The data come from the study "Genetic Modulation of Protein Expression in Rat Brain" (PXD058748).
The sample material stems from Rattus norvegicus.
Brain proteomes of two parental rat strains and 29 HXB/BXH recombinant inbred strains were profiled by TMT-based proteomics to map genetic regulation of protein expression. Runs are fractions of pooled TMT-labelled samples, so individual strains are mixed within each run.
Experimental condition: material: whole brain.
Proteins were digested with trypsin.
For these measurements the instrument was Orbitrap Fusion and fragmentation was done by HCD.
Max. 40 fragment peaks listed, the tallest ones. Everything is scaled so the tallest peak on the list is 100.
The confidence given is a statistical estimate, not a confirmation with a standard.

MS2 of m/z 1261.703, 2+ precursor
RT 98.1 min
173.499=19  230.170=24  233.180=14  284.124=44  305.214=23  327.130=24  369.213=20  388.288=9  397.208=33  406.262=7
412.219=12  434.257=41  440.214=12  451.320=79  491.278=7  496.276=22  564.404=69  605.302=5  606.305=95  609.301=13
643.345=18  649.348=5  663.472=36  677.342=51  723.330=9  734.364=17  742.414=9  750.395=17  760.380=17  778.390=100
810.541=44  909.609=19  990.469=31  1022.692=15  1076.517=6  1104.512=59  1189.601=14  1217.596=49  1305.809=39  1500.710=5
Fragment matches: y1 at 451.320 | y2 at 564.404 | y3 at 663.472 | y4 at 810.541 | y5 at 909.609 | y6 at 1022.692 | y9 at 1305.809 | b1 at 434.257 | b2 at 491.278 | b3 at 606.305 | b4 at 677.342 | b5 at 778.390 | b7 at 990.469 | b8 at 1104.512 | b9 at 1217.596 | b12 at 1500.710 | b5-18 at 760.380 | a1 at 406.262 | a4 at 649.348 | a5 at 750.395 | a8 at 1076.517 | a9 at 1189.601 | PAD internal at 284.124 | PDN internal at 327.130 | IPAD internal at 397.208 | PDNI internal at 440.214 | PADIV internal at 496.276 | PADIVF internal at 643.345 | tag ion at 305.214
Ranking:
* (tmtpro)-EGDATPDNIPADIVFVLK(tmtpro), confident, 99%
Modifications: a TMTpro tag on the N-terminus and a TMTpro tag on K18
Elemental formula: C102[13C]14H186N22[15N]4O35
Calculated monoisotopic mass: 2521.3925 Da
Protein match: DnaJ heat shock protein family (Hsp40) member B5 (Dnajb5, A0A0G2K9H9)
Position in protein: 302-319
Precursor neutral mass: 2521.391 Da
Stretches of unproven order: P6-D7, P10-D12